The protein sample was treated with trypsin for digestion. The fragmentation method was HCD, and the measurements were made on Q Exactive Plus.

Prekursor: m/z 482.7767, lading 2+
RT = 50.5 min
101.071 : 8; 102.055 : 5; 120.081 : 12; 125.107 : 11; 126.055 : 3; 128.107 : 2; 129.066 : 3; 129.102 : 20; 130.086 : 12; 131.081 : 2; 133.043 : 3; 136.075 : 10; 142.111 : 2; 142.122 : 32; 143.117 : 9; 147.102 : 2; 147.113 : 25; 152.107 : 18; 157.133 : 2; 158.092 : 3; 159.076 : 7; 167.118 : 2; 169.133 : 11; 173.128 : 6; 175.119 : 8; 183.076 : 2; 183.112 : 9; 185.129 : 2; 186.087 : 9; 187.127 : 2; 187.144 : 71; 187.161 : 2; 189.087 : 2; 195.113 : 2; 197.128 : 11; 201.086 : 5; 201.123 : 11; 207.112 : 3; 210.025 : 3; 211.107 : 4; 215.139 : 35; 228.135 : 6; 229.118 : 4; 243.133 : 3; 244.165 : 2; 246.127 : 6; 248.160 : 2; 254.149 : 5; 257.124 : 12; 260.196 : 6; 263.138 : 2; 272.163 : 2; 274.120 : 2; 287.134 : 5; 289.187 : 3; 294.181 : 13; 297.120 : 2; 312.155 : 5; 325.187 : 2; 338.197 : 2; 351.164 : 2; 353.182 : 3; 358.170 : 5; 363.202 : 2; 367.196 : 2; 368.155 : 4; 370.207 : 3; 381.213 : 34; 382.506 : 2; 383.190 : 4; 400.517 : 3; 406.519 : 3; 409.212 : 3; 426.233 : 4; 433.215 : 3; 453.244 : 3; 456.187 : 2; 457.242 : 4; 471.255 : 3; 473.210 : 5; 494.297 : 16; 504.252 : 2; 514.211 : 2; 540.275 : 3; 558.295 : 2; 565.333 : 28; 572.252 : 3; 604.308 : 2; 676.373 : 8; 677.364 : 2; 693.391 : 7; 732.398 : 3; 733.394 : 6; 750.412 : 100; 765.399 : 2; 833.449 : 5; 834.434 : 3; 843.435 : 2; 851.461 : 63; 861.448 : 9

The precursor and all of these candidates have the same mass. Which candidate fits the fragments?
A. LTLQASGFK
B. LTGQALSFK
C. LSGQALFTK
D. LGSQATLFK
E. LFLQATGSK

Best fit: B
Matching the b and y ions to the spectrum gives 6 for A, 12 for B, 6 for C, 6 for D and 3 for E.

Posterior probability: 99%
Fragment ions: 147.113 = y1 | 294.181 = y2 | 381.213 = y3 | 494.297 = y4 | 565.333 = y5 | 693.391 = y6 | 750.412 = y7 | 851.461 = y8 | 426.233 = y8^2 | 215.139 = b2 | 272.163 = b3 | 471.255 = b5 | 129.102 = y1-18 | 130.086 = y1-17 | 363.202 = y3-18 | 338.197 = y6-18^2 | 732.398 = y7-18 | 733.394 = y7-17 | 367.196 = y7-17^2 | 833.449 = y8-18 | 834.434 = y8-17 | 197.128 = b2-18 | 254.149 = b3-18 | 383.190 = b4-17 | 453.244 = b5-18 | 187.144 = a2 | 244.165 = a3 | 131.081 = internal-TG-28 | 157.133 = internal-AL-28 | 158.092 = internal-GQ-28 | 159.076 = internal-TG | 173.128 = internal-LS-28 | 183.112 = internal-LS-18 | 185.129 = internal-AL | 186.087 = internal-GQ | 201.123 = internal-LS | 257.124 = internal-GQA | 287.134 = internal-TGQ | 358.170 = internal-TGQA | 370.207 = internal-GQAL | 101.071 = Imm-Q | 120.081 = Imm-F